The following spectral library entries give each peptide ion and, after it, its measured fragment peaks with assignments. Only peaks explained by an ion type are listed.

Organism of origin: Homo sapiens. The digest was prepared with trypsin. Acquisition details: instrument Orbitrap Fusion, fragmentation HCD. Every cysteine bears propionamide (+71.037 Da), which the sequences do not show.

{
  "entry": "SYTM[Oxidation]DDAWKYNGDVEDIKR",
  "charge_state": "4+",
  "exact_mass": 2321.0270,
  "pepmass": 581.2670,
  "data": [[223.108, 100, "a2+"], [660.372, 21, "y5+"], [175.120, 18, "y1+"], [416.299, 15, "y3+"], [759.435, 13, "y6+"], [531.324, 13, "y4+"], [931.480, 11, "y8+"], [1045.531, 10, "y9+"], [1208.595, 10, "y10+"], [303.216, 8, "y2+"], [251.103, 8, "b2+"], [249.091, 8, "internal-TM[Oxidation]"], [302.100, 5, "internal-DDA"], [874.467, 4, "y7+"], [315.181, 4, "internal-WK"], [1028.504, 4, "y9-NH3+"], [201.124, 4, "internal-VE-CO"], [229.118, 3, "internal-VE"]]
}
Chance of being right: 99%

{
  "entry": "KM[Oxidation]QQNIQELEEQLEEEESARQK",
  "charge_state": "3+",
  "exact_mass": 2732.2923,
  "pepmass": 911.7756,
  "data": [[1105.520, 100, "y9+"], [976.473, 75, "y8+"], [1218.607, 54, "y10+"], [890.439, 53, "parent-CH4SO+++"], [847.428, 46, "y7+"], [589.347, 46, "y5+"], [718.383, 37, "y6+"], [759.383, 36, "b6+"], [500.234, 35, "b8-NH3++"], [243.135, 31, "internal-EL"], [258.110, 30, "internal-QE"], [1016.486, 29, "b8+"], [241.083, 26, "internal-EE-H2O"], [1604.755, 25, "y13+"], [887.440, 25, "b7+"], [212.140, 25, "b2-CH4SO+"], [1329.641, 24, "y11-NH3+"], [1475.692, 23, "y12+"], [240.098, 23, "internal-QE-H2O"], [629.276, 22, "b5-NH3+"], [1129.571, 21, "b9+"], [1087.507, 21, "y9-H2O+"], [371.193, 20, "b6-H2O++"], [742.361, 20, "b6-NH3+"], [665.326, 18, "y11-NH3++"], [987.959, 17, "y16++"], [259.093, 17, "internal-EE"], [1346.653, 17, "y11+"], [906.095, 16, "parent-NH3+++"], [1101.533, 16, "y18++"], [502.316, 16, "y4+"], [1387.679, 16, "b11+"], [1587.744, 15, "y13-NH3+"], [999.468, 15, "b8-NH3+"], [1230.091, 15, "b20++"], [387.152, 15, "internal-EEQ"], [1258.604, 15, "b10+"], [959.448, 15, "y8-NH3+"], [738.350, 14, "y12++"], [444.225, 14, "b7++"], [958.461, 14, "y8-H2O+"], [215.139, 14, "internal-EL-CO"], [372.180, 14, "internal-ELE"], [629.812, 13, "b10++"], [646.302, 13, "b5+"], [431.276, 13, "y3+"], [923.953, 13, "y15++"], [609.802, 13, "y10++"], [369.142, 13, "internal-EEQ-H2O"]]
}
Chance of being right: 99%

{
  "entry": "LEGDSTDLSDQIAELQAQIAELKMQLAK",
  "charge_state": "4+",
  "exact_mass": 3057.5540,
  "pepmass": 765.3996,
  "data": [[1031.590, 100, "y9+"], [215.140, 76, "a2+"], [242.151, 59, "internal-QI"], [1343.767, 58, "y12+"], [1144.692, 57, "y10+"], [736.420, 52, "y13++"], [244.093, 51, "internal-DQ"], [243.135, 50, "b2+"], [718.289, 49, "b7+"], [314.172, 45, "internal-IAE"], [1161.495, 45, "b11+"], [718.426, 44, "y6+"], [893.011, 44, "y16++"], [857.477, 41, "y15++"], [441.247, 38, "internal-LQAQ"], [218.151, 37, "y2+"], [960.560, 36, "y8+"], [918.405, 35, "b9+"], [313.188, 35, "internal-QIA"], [792.956, 33, "y14++"], [353.183, 31, "internal-ELQ-H2O"], [590.334, 26, "y5+"], [328.164, 25, "internal-QAQ"], [831.376, 24, "b8+"], [331.126, 24, "internal-SDQ"], [225.124, 24, "b2-H2O+"], [371.194, 23, "internal-ELQ"], [316.151, 22, "internal-DLS"], [427.256, 18, "internal-IAEL"]]
}
Chance of being right: 99%